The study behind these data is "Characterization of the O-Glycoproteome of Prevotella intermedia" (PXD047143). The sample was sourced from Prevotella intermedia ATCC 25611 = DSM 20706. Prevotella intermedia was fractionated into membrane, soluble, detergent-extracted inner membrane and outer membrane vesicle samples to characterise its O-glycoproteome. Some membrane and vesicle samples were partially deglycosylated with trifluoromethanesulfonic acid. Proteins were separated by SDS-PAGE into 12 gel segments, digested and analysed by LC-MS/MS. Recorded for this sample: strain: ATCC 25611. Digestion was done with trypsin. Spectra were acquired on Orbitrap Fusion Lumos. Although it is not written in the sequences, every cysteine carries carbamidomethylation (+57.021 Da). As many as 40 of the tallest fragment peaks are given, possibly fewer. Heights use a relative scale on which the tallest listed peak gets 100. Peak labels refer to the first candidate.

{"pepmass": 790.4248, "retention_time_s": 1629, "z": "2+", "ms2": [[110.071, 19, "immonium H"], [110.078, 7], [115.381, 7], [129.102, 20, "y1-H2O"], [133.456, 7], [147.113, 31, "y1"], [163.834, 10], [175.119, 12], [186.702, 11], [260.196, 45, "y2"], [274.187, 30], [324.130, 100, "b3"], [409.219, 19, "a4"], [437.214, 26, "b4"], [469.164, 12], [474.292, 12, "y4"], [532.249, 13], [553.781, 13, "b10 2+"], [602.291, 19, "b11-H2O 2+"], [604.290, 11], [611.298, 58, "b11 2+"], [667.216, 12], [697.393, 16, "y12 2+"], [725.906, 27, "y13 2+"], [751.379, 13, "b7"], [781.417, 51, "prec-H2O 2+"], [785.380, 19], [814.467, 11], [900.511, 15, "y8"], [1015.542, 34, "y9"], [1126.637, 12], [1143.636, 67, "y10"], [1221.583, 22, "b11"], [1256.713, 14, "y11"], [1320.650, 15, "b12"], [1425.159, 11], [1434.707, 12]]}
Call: EGHIKDAQNIDVLK [99%]
PTMs: none
Calculated monoisotopic mass: 1578.8366 Da
Error: -1.0 ppm
Bonds covered: 11 of 13
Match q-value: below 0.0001
Measured neutral mass: 1578.835 Da
Stretches of unproven order: Q8-I10